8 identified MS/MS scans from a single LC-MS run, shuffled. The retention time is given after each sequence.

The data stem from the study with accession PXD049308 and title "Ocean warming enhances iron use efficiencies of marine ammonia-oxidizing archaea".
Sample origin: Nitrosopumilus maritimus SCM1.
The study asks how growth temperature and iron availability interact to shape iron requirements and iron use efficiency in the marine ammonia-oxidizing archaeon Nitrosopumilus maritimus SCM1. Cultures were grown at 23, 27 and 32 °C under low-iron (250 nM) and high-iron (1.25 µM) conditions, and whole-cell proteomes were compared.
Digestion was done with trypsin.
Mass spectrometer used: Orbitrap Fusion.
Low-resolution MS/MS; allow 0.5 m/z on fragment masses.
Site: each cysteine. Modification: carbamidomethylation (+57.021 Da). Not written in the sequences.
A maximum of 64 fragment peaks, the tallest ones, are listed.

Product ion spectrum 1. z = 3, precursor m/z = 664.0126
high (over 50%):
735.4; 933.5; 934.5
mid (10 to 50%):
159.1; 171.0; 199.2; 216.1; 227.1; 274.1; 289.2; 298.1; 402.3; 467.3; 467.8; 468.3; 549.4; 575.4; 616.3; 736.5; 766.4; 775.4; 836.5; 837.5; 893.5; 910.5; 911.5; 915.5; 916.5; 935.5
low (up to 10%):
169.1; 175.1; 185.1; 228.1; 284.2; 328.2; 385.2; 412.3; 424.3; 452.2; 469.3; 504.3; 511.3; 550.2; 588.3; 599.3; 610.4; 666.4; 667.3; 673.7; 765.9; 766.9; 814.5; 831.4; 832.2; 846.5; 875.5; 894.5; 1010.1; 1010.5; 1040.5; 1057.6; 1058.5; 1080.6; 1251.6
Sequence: LITNPAEGNFPTWFLNR
Confidence in the match: high
What each peak is: 175.1 (y1), 289.2 (y2), 402.3 (y3), 549.4 (y4), 735.4 (y5), 836.5 (y6), 933.5 (y7), 467.3 (y7++), 1080.6 (y8), 1251.6 (y10), 227.1 (b2), 328.2 (b3), 610.4 (b6), 910.5 (b9), 1057.6 (b10), 385.2 (y3-NH3), 915.5 (y7-H2O), 765.9 (y13-H2O++), 424.3 (b4-H2O), 893.5 (b9-NH3), 1040.5 (b10-NH3), 199.2 (a2), 159.1 (imm W), 550.2 (y4 isotope), 736.5 (y5 isotope), 837.5 (y6 isotope), 894.5 (b9-NH3 isotope), 934.5 (y7 isotope), 1058.5 (b10 isotope)
RT: 46.7 min

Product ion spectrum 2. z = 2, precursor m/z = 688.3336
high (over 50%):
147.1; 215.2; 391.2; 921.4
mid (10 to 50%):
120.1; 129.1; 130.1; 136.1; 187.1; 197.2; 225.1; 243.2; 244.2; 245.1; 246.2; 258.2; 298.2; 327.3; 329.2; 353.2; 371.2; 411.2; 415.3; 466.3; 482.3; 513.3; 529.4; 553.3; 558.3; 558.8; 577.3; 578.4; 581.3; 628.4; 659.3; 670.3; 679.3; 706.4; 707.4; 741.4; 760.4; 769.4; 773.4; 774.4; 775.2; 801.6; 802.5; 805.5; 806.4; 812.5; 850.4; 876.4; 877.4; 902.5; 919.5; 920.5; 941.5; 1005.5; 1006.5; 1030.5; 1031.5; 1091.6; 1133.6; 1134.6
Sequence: ELQEAVEWPM(ox)K
Confidence in the match: high
What each peak is: 147.1 (y1), 391.2 (y3), 577.3 (y4), 706.4 (y5), 805.5 (y6), 876.4 (y7), 1005.5 (y8), 1133.6 (y9), 243.2 (b2), 371.2 (b3), 670.3 (b6), 129.1 (y1-H2O), 225.1 (b2-H2O), 353.2 (b3-H2O), 482.3 (b4-H2O), 553.3 (b5-H2O), 215.2 (a2), 679.3 (parent-H2O++), 578.4 (y4 isotope), 806.4 (y6 isotope), 877.4 (y7 isotope), 1006.5 (y8 isotope), 1134.6 (y9 isotope)
RT: 23.3 min

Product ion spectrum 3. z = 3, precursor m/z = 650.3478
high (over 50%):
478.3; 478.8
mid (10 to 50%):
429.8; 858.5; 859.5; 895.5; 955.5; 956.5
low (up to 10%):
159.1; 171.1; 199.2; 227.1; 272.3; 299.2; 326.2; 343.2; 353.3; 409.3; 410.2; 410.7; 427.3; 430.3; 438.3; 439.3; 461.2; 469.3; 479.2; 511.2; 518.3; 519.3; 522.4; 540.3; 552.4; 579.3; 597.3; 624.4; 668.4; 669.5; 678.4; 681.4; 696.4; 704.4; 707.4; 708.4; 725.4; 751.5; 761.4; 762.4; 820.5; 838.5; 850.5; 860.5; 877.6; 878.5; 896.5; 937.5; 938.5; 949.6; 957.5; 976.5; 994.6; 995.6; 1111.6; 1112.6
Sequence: LGQPEVTIGVPPGWGGTQR
Confidence in the match: high
What each peak is: 461.2 (y4), 518.3 (y5), 704.4 (y6), 761.4 (y7), 858.5 (y8), 429.8 (y8++), 955.5 (y9), 478.3 (y9++), 1111.6 (y11), 299.2 (b3), 624.4 (b6), 725.4 (b7), 838.5 (b8), 895.5 (b9), 994.6 (b10), 937.5 (y9-H2O), 877.6 (b9-H2O), 159.1 (imm W), 519.3 (y5 isotope), 762.4 (y7 isotope), 859.5 (y8 isotope), 896.5 (b9 isotope), 956.5 (y9 isotope), 995.6 (b10 isotope), 1112.6 (y11 isotope)
RT: 33.7 min

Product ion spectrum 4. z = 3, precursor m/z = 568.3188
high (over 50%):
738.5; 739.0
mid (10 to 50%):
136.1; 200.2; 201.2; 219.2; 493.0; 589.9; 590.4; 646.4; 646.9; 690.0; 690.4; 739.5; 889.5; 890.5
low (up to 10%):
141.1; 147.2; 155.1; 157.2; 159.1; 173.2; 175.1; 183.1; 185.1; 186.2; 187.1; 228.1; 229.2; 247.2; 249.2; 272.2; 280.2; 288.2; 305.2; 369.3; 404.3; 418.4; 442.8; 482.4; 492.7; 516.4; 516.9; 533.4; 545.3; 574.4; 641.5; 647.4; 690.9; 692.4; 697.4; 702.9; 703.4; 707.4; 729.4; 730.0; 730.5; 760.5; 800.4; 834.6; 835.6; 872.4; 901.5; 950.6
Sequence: NIPSLFITNQFRPR
Confidence in the match: high
What each peak is: 175.1 (y1), 272.2 (y2), 703.4 (y5), 516.4 (y8++), 589.9 (y9++), 646.4 (y10++), 690.0 (y11++), 738.5 (y12++), 493.0 (y12+++), 228.1 (b2), 800.4 (y6-NH3), 200.2 (a2)
RT: 37.9 min

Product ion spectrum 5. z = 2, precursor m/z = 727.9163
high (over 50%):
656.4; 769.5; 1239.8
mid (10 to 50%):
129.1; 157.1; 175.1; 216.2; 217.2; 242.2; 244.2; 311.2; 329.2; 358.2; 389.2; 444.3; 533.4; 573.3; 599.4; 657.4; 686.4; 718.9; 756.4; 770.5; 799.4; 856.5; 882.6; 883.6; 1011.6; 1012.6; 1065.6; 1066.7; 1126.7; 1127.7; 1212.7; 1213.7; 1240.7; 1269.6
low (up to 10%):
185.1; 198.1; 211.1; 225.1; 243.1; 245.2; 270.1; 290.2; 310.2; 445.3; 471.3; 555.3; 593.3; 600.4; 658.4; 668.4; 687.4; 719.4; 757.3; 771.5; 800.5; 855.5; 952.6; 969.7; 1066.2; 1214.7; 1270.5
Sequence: SKLDELIGPIVDR
Confidence in the match: high
What each peak is: 175.1 (y1), 290.2 (y2), 389.2 (y3), 599.4 (y5), 656.4 (y6), 769.5 (y7), 882.6 (y8), 1011.6 (y9), 1126.7 (y10), 1239.8 (y11), 216.2 (b2), 329.2 (b3), 444.3 (b4), 573.3 (b5), 686.4 (b6), 799.4 (b7), 856.5 (b8), 157.1 (y1-H2O), 198.1 (b2-H2O), 311.2 (b3-H2O), 555.3 (b5-H2O), 668.4 (b6-H2O), 718.9 (parent-H2O++), 445.3 (b4 isotope), 600.4 (y5 isotope), 657.4 (y6 isotope), 687.4 (b6 isotope), 770.5 (y7 isotope), 800.5 (b7 isotope), 883.6 (y8 isotope), 1012.6 (y9 isotope), 1127.7 (y10 isotope), 1240.7 (y11 isotope)
RT: 36.4 min

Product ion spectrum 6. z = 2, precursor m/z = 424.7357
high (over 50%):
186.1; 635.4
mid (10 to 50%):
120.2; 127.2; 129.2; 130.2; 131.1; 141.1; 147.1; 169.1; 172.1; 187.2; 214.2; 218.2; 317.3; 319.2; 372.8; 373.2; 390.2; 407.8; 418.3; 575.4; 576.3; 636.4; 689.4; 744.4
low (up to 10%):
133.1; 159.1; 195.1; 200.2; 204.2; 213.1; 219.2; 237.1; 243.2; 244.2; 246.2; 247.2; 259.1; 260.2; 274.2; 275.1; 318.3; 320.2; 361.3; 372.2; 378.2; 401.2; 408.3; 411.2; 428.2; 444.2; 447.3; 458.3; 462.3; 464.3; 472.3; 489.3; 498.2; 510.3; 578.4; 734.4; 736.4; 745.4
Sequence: NVGNFVAK
Confidence in the match: high
What each peak is: 147.1 (y1), 218.2 (y2), 317.3 (y3), 464.3 (y4), 578.4 (y5), 635.4 (y6), 734.4 (y7), 214.2 (b2), 129.2 (y1-H2O), 200.2 (y2-H2O), 447.3 (y4-NH3), 186.1 (a2), 243.2 (a3), 120.2 (imm F), 636.4 (y6 isotope)
RT: 9.6 min

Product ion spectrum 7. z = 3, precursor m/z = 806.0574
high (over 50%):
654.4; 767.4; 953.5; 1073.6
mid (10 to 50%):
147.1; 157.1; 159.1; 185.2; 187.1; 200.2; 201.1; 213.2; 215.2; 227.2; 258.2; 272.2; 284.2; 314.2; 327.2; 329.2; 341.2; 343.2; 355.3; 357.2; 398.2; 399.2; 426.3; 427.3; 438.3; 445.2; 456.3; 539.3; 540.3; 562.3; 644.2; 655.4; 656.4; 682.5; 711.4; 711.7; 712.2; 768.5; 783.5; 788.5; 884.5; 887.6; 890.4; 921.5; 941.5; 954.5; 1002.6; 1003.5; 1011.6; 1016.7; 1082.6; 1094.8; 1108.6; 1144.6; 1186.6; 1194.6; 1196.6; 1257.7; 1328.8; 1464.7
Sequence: VLTMIQDGTFNNEWISEYQK
Confidence in the match: high
What each peak is: 147.1 (y1), 438.3 (y3), 284.2 (y4++), 654.4 (y5), 767.4 (y6), 953.5 (y7), 1082.6 (y8), 1196.6 (y9), 213.2 (b2), 314.2 (b3), 445.2 (b4), 258.2 (y2-NH3), 783.5 (b7-H2O), 941.5 (b9-H2O), 185.2 (a2), 159.1 (imm W), 655.4 (y5 isotope), 768.5 (y6 isotope), 954.5 (y7 isotope)
RT: 42.8 min

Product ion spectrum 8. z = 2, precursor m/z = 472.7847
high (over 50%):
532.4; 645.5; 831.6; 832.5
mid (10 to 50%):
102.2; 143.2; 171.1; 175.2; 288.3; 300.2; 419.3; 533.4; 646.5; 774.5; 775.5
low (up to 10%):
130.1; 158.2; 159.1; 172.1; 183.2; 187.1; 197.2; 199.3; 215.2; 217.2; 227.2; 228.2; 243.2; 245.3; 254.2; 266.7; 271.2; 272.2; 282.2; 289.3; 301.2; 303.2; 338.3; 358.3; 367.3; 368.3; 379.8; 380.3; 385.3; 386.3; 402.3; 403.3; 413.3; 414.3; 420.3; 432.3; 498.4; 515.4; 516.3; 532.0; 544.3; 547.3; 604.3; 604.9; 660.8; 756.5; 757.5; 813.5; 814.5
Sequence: LGEILMLR
Confidence in the match: high
What each peak is: 175.2 (y1), 288.3 (y2), 419.3 (y3), 532.4 (y4), 266.7 (y4++), 645.5 (y5), 774.5 (y6), 831.6 (y7), 171.1 (b2), 300.2 (b3), 413.3 (b4), 271.2 (y2-NH3), 402.3 (y3-NH3), 515.4 (y4-NH3), 756.5 (y6-H2O), 813.5 (y7-H2O), 282.2 (b3-H2O), 143.2 (a2), 385.3 (a4), 403.3 (y3-NH3 isotope), 414.3 (b4 isotope), 420.3 (y3 isotope), 533.4 (y4 isotope), 646.5 (y5 isotope), 775.5 (y6 isotope), 832.5 (y7 isotope)
RT: 33.4 min